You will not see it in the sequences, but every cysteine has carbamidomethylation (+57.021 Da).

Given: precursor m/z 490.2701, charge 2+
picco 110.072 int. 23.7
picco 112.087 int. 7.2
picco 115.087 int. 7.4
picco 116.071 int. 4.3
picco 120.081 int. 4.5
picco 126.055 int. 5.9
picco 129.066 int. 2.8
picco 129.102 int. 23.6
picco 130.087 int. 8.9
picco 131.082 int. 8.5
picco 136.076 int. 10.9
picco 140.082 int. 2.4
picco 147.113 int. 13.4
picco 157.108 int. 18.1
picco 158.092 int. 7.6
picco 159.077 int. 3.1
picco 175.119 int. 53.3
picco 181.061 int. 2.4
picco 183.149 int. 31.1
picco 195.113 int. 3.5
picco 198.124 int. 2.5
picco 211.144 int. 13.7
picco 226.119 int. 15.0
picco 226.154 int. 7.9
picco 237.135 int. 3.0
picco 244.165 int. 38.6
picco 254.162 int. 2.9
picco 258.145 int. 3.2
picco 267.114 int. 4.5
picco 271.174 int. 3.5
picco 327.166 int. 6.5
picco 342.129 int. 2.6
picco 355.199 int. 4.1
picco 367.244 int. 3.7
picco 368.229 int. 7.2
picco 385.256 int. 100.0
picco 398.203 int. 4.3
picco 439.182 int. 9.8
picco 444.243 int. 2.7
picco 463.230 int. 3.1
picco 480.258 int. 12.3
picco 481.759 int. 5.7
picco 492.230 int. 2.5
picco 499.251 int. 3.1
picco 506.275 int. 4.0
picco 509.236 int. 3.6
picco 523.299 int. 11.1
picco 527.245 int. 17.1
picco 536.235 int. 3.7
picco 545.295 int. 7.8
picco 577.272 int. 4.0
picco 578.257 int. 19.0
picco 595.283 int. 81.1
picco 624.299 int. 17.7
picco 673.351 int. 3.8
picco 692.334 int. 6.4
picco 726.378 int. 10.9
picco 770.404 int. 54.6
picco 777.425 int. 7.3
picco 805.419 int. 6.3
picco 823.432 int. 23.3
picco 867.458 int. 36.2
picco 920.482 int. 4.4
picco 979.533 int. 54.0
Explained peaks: 112.087 Imm-R-NH3, 157.108 y1-H2O, 158.092 y1-NH3, 175.119 y1, 237.135 b2-NH3, 254.162 b2, 271.174 y2-NH3, 342.129 internal PED, 367.244 y3-H2O, 368.229 y3-NH3, 385.256 y3, 439.182 internal PPED, 463.230 b4-NH3, 480.258 b4, 481.759 parent-NH3²⁺, 536.235 internal PPEDP, 577.272 b5-H2O, 578.257 b5-NH3, 595.283 b5, 692.334 b6, 726.378 y6, 777.425 a7, 805.419 b7, 823.432 y7, 979.533 parent
Candidate: RPPEDPLR
Confidence: 0.99
Modified residues: none | Chemical formula: C42H70N14O13 | Precursor mass error: +1.0 ppm | Intensity explained: 52% | Bonds covered: 6 of 7 | Observed mass: 978.526 Da

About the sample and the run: The study covers Spodoptera frugiperda and Trichoplusia ni. Sample details: strain: Sf21; material: cells; extract: tryptic peptides, high pH reversed-phase prefractionated; method: MaxQuant Andromeda peak list, HCD FTMS. Protease used: trypsin. Note that fragments of known charge are reported as if singly charged.